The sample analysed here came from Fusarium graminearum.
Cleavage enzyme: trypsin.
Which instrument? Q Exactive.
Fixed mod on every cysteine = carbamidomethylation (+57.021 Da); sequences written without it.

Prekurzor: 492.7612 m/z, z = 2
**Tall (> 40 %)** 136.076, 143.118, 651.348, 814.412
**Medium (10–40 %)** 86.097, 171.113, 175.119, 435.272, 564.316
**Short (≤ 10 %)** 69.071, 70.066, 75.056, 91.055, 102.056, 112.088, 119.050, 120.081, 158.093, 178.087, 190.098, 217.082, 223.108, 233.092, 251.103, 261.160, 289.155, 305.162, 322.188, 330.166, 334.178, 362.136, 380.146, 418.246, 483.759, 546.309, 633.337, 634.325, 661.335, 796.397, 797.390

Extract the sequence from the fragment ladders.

Precursor m/z 492.7612, charge 2+, neutral mass 983.508 Da.

y ladder (C-terminus first), start = water + proton (19.018):
y1 175.119: +156.101 = R
y2 322.188: +147.069 = F
y3 435.272: +113.084 = L/I
y4 564.316: +129.044 = E
y5 651.348: +87.032 = S
y6 814.412: +163.064 = Y
Going from the last y ion to the whole peptide (MH+): 170.10 = possibly A + V, or G + L/I

Reading the b ions from the N-terminus, with a proton (1.007) as the start:
b2 171.113: +170.106 = possibly A + V, or G + L/I
b3 334.178: +163.065 = Y

That gives <gap 170.106>YSELFR; these steps do not settle the rest. L = Leu or Ile.

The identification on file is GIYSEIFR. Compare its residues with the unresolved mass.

GI weighs 170.106, for the gap of 170.106.
Its calculated mass is 983.508 Da, and the precursor gives 983.508.

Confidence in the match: confident, 99%
Assignments:
m/z 86.097: Imm-L/I
m/z 102.056: Imm-E
m/z 112.088: Imm-R-NH3
m/z 120.081: Imm-F
m/z 136.076: Imm-Y
m/z 143.118: a2
m/z 158.093: y1-NH3
m/z 171.113: b2
m/z 175.119: y1
m/z 217.082: internal SE
m/z 223.108: internal YS-CO
m/z 233.092: internal YS-H2O
m/z 251.103: internal YS
m/z 261.160: internal IF
m/z 305.162: y2-NH3
m/z 322.188: y2
m/z 330.166: internal SEI
m/z 334.178: b3
m/z 362.136: internal YSE-H2O
m/z 380.146: internal YSE
m/z 418.246: y3-NH3
m/z 435.272: y3
m/z 483.759: precursor-H2O²⁺
m/z 546.309: y4-H2O
m/z 564.316: y4
m/z 633.337: y5-H2O
m/z 634.325: y5-NH3
m/z 651.348: y5
m/z 796.397: y6-H2O
m/z 797.390: y6-NH3
m/z 814.412: y6